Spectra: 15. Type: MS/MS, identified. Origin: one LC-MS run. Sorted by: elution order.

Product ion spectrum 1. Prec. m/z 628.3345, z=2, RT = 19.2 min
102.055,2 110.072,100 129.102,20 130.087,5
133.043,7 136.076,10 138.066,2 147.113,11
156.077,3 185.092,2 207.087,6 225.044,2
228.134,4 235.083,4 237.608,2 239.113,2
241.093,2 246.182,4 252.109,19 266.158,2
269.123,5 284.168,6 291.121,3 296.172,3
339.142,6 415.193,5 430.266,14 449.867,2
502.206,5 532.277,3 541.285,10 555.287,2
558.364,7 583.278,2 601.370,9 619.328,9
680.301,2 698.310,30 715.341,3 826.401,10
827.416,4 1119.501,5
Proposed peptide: EREPADKPSVK
Probability correct: 0.99
Modified residues: none
Backbone bonds with an ion: 6 of 10
Order not fixed by the main ion series: E1-E3, P4-A5, P8-S9
Fragment ions:
698.31,b6
129.10,y1-H2O
430.27,y4
147.11,y1
826.40,b7
619.33,precursor-H2O^2
558.36,y5
130.09,y1-NH3
269.12,b2-NH3
415.19,b3
246.18,y2
680.30,b6-H2O
583.28,b5
102.06,a1
555.29,b10^2

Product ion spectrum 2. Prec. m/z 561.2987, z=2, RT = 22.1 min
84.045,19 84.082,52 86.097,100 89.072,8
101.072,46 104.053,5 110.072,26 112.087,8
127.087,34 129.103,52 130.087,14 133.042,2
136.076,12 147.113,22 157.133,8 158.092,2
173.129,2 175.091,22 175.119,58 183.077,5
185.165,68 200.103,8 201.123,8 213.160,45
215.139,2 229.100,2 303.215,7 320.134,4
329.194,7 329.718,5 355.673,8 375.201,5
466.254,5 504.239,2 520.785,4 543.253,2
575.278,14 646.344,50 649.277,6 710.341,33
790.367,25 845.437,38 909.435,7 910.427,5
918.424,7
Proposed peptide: LVAQPM[Oxidation]HGPR
Probability correct: 0.98
Modified residues: oxidation on M6
Backbone bonds with an ion: 5 of 9
Order not fixed by the main ion series: L1-V2, A3-Q4, P5-M6, G8-P9
Fragment ions:
86.10,immonium L/I
185.17,a2
175.12,y1
646.34,y6-CH4SO
101.07,immonium Q
213.16,b2
845.44,y8-CH4SO
710.34,y6
110.07,immonium H
84.05,immonium Q-NH3
355.67,y6^2
112.09,immonium R-NH3
200.10,internal AQ
329.19,y3
909.44,y8
466.25,y4
104.05,immonium M
158.09,y1-NH3

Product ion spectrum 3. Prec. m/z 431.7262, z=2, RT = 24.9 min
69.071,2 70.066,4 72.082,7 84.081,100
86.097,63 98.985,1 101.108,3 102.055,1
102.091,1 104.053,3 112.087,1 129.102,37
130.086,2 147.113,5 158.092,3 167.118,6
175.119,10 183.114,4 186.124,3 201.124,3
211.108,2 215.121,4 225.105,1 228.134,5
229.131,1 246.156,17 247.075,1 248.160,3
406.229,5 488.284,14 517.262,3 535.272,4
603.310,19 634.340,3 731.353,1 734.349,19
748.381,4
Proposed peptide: KMDLEAR
Probability correct: 0.99
Modified residues: none
Backbone bonds with an ion: 5 of 6
Order not fixed by the main ion series: L4-E5
Fragment ions:
84.08,immonium K-NH3
86.10,immonium L/I
603.31,y5
734.35,y6
246.16,y2
488.28,y4
175.12,y1
101.11,a1
104.05,immonium M
158.09,y1-NH3
247.08,internal MD
112.09,immonium R-NH3
229.13,y2-NH3
102.06,immonium E
Likely co-fragmented peptide: INVEGTTK (2+), giving y1 147.11, b2 228.13, y2 248.16, y4 406.23, y5 535.27, y6 634.34, y7 748.38

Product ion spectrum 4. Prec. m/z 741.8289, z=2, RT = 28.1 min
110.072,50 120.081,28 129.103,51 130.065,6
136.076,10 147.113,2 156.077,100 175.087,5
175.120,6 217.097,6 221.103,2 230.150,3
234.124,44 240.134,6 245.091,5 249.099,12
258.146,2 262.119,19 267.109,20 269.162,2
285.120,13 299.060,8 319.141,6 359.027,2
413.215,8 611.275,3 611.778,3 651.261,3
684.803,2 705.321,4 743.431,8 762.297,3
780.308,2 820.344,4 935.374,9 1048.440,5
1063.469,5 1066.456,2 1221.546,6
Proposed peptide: NFGTKDDYEKEH
Probability correct: 0.99
Modified residues: none
Backbone bonds with an ion: 10 of 11
Order not fixed by the main ion series: Y8-E9
Fragment ions:
156.08,y1
110.07,immonium H
234.12,a2
120.08,immonium F
267.11,y2-H2O
262.12,b2
285.12,y2
136.08,immonium Y
935.37,y7
413.22,y3
240.13,internal EK-H2O
319.14,b3
1221.55,y10
245.09,b2-NH3
1063.47,y8
820.34,y6
705.32,y5
611.78,y10^2 M+1
611.28,y10^2
230.15,internal TK
258.15,internal EK
684.80,y11^2

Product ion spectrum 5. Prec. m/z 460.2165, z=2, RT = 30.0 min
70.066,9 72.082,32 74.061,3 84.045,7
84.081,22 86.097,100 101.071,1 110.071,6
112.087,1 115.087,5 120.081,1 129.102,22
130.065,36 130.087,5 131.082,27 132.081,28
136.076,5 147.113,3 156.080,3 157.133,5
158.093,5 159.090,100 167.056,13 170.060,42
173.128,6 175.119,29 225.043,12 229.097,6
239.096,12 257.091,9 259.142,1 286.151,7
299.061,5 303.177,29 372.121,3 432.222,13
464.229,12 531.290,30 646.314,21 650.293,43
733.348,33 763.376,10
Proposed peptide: WSDVEQR
Probability correct: 0.99
Modified residues: none
Backbone bonds with an ion: 6 of 6
Order not fixed by the main ion series: none
Fragment ions:
159.09,immonium W
733.35,y6
72.08,immonium V
531.29,y4
303.18,y2
175.12,y1
646.31,y5
432.22,y3
286.15,y2-NH3
84.05,immonium E-H2O
158.09,y1-NH3
112.09,immonium R-NH3
101.07,immonium Q

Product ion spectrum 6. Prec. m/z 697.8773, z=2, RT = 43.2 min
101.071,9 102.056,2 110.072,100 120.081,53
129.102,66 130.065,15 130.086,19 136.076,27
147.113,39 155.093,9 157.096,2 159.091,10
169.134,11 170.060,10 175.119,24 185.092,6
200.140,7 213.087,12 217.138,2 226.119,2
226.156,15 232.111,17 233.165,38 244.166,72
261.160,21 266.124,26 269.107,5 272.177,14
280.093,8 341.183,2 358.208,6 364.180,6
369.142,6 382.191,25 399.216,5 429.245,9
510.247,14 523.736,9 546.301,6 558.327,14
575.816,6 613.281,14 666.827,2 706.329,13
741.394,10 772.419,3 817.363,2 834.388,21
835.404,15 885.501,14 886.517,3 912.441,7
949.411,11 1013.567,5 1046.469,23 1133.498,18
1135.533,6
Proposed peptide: LMHQIETIANPK
Probability correct: 0.99
Modified residues: none
Backbone bonds with an ion: 8 of 11
Order not fixed by the main ion series: L1-M2, E6-I8
Fragment ions:
110.07,immonium H
244.17,y2
129.10,y1-H2O
147.11,y1
382.19,b3
130.09,y1-NH3
835.40,b7-H2O
226.16,y2-H2O
510.25,b4
885.50,y8
429.25,y4
101.07,immonium Q
575.82,y10^2
358.21,y3
364.18,b3-H2O
1013.57,y9
772.42,y7
102.06,immonium E
217.14,a2
341.18,y3-NH3
Likely co-fragmented peptide: IFSPDQC[Carbamidomethyl]SGINR (2+), giving y1 175.12, b2 261.16, y5 546.30, y6 706.33, y7 834.39, y8 949.41, y9 1046.47, y10 1133.50

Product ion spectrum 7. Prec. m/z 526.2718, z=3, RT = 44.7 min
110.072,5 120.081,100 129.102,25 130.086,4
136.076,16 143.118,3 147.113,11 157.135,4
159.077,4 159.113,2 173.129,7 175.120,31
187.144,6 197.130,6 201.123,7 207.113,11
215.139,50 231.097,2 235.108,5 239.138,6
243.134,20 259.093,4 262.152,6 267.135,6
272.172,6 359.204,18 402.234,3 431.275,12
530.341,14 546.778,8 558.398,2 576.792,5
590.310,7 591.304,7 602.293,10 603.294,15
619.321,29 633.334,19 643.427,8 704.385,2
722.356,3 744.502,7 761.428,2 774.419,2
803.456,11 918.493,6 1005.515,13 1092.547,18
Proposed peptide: LEELSSDC[Carbamidomethyl]LVQKR
Probability correct: 0.99
Modified residues: carbamidomethylation on C8
Backbone bonds with an ion: 8 of 12
Order not fixed by the main ion series: L1-E2, E3-L4, S6-D7, Q11-K12
Fragment ions:
215.14,a2
175.12,y1
243.13,b2
1092.55,y9
530.34,y4
1005.52,y8
431.28,y3
803.46,y6
546.78,y9^2
643.43,y5
402.23,y6^2

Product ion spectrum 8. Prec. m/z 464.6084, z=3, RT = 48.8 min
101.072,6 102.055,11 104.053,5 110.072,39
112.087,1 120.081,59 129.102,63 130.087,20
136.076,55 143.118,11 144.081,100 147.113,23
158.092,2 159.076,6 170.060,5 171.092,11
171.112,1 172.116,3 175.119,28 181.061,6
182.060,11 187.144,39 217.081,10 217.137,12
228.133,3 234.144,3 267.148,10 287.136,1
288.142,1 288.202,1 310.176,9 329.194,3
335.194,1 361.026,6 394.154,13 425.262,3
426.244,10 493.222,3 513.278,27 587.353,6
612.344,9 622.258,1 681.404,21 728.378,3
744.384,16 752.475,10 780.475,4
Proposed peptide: IRLPSNVVSPPGR
Probability correct: 0.99
Modified residues: none
Backbone bonds with an ion: 6 of 12
Order not fixed by the main ion series: I1-N6, P11-G12
Fragment ions:
175.12,y1
513.28,y5
681.40,b6
426.24,y4
752.48,a7
612.34,y6
780.48,b7
329.19,y3
158.09,y1-NH3
112.09,immonium R-NH3

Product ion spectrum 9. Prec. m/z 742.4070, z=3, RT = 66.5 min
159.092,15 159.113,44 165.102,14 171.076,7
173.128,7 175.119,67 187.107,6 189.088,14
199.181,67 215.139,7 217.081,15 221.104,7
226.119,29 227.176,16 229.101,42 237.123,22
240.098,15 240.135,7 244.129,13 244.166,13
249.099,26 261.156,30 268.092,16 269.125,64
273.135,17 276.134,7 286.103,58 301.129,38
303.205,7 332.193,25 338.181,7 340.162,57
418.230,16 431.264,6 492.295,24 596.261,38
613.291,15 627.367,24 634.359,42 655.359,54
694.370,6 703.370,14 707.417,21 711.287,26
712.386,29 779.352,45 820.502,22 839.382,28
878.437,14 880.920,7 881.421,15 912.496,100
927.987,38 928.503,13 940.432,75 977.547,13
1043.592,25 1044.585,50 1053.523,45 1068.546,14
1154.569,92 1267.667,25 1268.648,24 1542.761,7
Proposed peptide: LLQHYPTTNISHLLYVANK
Probability correct: 0.99
Modified residues: none
Backbone bonds with an ion: 11 of 18
Order not fixed by the main ion series: Q3-H4, P6-N9, L14-Y15, N18-K19
Fragment ions:
199.18,a2
655.36,b5
1044.59,y9
261.16,y2
332.19,y3
492.30,b4
1268.65,b11
627.37,a5
820.50,y7
707.42,y6
418.23,b7-H2O^2
227.18,b2
1068.55,b9
703.37,b12^2
244.13,y2-NH3
338.18,internal ISH
694.37,b12-H2O^2
431.26,y4

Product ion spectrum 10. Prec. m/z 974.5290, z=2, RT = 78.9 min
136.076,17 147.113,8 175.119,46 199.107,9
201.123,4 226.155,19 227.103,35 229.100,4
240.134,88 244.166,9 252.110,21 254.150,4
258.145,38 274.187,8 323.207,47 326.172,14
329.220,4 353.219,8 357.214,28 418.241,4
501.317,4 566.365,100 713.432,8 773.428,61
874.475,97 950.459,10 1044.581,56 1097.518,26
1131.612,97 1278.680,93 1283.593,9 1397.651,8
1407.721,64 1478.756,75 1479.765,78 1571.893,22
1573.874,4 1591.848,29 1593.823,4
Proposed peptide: GTVVLAEFSAVTGNTGAVVR
Probability correct: 0.99
Modified residues: none
Backbone bonds with an ion: 12 of 19
Order not fixed by the main ion series: G1-V3, A10-V11, G13-T15, G16-V18
Fragment ions:
874.48,y9
1131.61,y12
1278.68,y13
240.13,b3-H2O
1479.77,y15 M+1
1478.76,y15
1407.72,y14
773.43,y8
1044.58,y11
175.12,y1
258.15,b3
1591.85,y16
357.21,b4
274.19,y2
329.22,a4
201.12,internal TV
501.32,y5

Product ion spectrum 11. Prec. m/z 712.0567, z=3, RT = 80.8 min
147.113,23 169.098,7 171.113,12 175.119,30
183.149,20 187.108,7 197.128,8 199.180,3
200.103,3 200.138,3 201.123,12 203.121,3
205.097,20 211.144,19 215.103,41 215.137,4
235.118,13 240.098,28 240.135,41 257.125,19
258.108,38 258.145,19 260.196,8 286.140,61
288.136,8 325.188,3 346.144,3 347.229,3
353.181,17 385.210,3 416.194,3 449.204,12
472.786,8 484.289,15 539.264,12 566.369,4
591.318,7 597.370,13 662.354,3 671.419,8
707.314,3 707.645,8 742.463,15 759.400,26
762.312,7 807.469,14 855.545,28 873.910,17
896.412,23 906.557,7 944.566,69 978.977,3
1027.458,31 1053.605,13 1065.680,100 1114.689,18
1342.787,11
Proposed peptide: GTFGAQMVDLGLPHIIHSLK
Probability correct: 0.90
Modified residues: none
Backbone bonds with an ion: 7 of 19
Order not fixed by the main ion series: G1-V8, D9-L12, P13-I15
Fragment ions:
944.57,y8
147.11,y1
484.29,y4
597.37,y5
1342.79,y12
472.79,y8^2
260.20,y2
288.14,b3-H2O
347.23,y3
416.19,b5-H2O

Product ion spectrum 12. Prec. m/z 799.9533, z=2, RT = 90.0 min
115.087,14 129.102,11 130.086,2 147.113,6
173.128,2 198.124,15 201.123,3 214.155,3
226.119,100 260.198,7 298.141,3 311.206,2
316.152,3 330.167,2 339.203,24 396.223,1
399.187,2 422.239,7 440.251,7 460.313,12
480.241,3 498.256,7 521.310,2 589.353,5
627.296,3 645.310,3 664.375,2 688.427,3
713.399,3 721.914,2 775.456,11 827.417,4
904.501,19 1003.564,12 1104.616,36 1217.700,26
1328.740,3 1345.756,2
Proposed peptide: GVPQITVESVESLIK
Probability correct: 0.99
Modified residues: none
Backbone bonds with an ion: 12 of 14
Order not fixed by the main ion series: G1-V2, S12-L13
Fragment ions:
226.12,internal PQ
1104.62,y10
1217.70,y11
339.20,internal PQI
904.50,y8
198.12,internal PQ-CO
1003.56,y9
460.31,y4
129.10,a2
775.46,y7
260.20,y2
440.25,internal PQIT
147.11,y1
589.35,y5
688.43,y6
316.15,internal VES
201.12,internal TV
1328.74,y12-NH3
713.40,y13-NH3^2
298.14,internal VES-H2O
173.13,internal TV-CO
130.09,y1-NH3
721.91,y13^2
664.38,y12-H2O^2
330.17,internal TVE
1345.76,y12

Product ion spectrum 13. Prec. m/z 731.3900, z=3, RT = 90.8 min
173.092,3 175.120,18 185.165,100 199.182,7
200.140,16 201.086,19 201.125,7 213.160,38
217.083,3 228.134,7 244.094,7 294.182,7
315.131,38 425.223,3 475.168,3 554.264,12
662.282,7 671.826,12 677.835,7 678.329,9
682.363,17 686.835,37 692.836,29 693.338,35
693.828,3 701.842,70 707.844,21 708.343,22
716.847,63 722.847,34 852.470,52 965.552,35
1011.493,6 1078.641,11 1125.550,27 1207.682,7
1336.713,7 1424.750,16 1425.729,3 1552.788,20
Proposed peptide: VIAENLSEEEIIGLKEMFK
Probability correct: 0.99
Modified residues: none
Backbone bonds with an ion: 11 of 18
Order not fixed by the main ion series: V1-I2, A3-L6, S7-E8, G13-L14, F18-K19
Fragment ions:
185.17,a2
852.47,y7
213.16,b2
315.13,internal AEN
965.55,y8
1552.79,y13
682.36,y5
554.26,y4
1078.64,y9
1207.68,y10
294.18,y2
1336.71,y11
475.17,internal SEEE
425.22,y3

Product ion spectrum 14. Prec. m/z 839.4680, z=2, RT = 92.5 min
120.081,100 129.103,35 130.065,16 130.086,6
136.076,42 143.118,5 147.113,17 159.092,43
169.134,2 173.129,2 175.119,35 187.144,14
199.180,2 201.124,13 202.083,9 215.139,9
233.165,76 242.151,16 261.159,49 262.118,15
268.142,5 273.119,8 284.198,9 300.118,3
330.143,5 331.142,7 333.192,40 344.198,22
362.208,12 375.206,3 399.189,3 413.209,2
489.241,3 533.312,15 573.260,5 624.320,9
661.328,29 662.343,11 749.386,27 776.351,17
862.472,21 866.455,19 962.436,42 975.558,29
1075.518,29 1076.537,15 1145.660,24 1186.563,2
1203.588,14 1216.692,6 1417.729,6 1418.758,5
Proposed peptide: IFNSAGILLSETVWK
Probability correct: 0.99
Modified residues: none
Backbone bonds with an ion: 11 of 14
Order not fixed by the main ion series: I1-F2, G6-I7, T12-V13
Fragment ions:
120.08,immonium F
233.17,a2
261.16,b2
159.09,immonium W
333.19,y2
129.10,y1-H2O
975.56,y8
749.39,y6
1145.66,y10
862.47,y7
147.11,y1
242.15,internal AGI
262.12,internal FN
533.31,y4
201.12,internal LS
662.34,y5
202.08,internal NS
284.20,internal GIL
273.12,internal NSA
130.09,y1-NH3
1216.69,y11
330.14,internal NSAG
573.26,b6-NH3
375.21,b3
173.13,internal LS-CO

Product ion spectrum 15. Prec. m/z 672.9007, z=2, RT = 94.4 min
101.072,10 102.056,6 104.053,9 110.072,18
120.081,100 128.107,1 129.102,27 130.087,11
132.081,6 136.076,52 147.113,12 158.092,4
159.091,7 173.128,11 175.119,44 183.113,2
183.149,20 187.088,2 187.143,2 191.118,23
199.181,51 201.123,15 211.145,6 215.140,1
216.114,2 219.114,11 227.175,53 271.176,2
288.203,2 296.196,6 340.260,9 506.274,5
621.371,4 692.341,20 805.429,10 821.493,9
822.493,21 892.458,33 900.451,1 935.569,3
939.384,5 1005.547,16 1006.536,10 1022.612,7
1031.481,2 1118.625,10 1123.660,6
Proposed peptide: LLLLSLGEMSLR
Probability correct: 0.99
Modified residues: none
Backbone bonds with an ion: 8 of 11
Order not fixed by the main ion series: G7-E8, M9-S10
Fragment ions:
227.18,b2
199.18,a2
175.12,y1
892.46,y8
692.34,y6
1005.55,y9
1118.63,y10
805.43,y7
340.26,b3
104.05,immonium M
102.06,immonium E
506.27,y4
158.09,y1-NH3
288.20,y2
271.18,y2-NH3

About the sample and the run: The material is from Arabidopsis thaliana. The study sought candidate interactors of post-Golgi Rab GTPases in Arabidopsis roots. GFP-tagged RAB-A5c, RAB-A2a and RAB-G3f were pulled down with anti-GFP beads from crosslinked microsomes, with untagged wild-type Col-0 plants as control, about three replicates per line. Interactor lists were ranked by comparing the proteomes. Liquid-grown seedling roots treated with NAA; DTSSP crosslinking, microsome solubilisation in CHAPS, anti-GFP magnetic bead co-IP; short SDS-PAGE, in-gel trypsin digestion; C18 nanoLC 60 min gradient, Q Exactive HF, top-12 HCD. Recorded for this sample: strain: Col-0; material: roots; treatment: naphthyl acetic acid; dose: 5 µM; time: 3 days after treatment (17 days growth); medium: 0.3x Murashige and Skoog, 1% sucrose, liquid; extract: anti-GFP co-immunoprecipitation of crosslinked microsomes. Proteolytic enzyme: trypsin.